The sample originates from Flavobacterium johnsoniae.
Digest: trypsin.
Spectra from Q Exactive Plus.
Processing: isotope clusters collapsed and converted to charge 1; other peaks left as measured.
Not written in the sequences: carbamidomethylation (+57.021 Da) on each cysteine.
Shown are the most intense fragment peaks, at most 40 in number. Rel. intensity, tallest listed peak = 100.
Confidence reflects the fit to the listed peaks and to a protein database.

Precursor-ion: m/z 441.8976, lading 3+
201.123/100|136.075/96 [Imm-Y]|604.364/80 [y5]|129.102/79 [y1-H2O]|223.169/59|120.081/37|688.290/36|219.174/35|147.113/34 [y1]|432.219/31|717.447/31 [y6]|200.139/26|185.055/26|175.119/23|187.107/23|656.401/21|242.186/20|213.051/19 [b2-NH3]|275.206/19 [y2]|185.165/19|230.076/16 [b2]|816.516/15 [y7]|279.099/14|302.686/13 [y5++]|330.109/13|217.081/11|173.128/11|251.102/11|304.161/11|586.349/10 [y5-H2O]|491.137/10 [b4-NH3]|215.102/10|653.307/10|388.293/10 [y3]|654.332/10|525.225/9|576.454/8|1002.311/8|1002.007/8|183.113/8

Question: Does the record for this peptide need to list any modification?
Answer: The answer is no.

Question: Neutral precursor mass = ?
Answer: Neutral mass: 1322.671 Da; formula: (m/z − 1.00728) × 3.

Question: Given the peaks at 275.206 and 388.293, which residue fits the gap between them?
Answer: The spacing of 113.087 matches leucine or isoleucine (L/I), whose residue mass is 113.084.

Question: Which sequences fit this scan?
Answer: DNYDVISEIKK, 0.99

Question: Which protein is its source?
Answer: Type IV secretory pathway, VirJ component (SAMN05444388_104401, A0A1M5N351), residues 412 to 422.

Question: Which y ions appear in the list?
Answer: y1, y2, y3, y5, y6 and y7.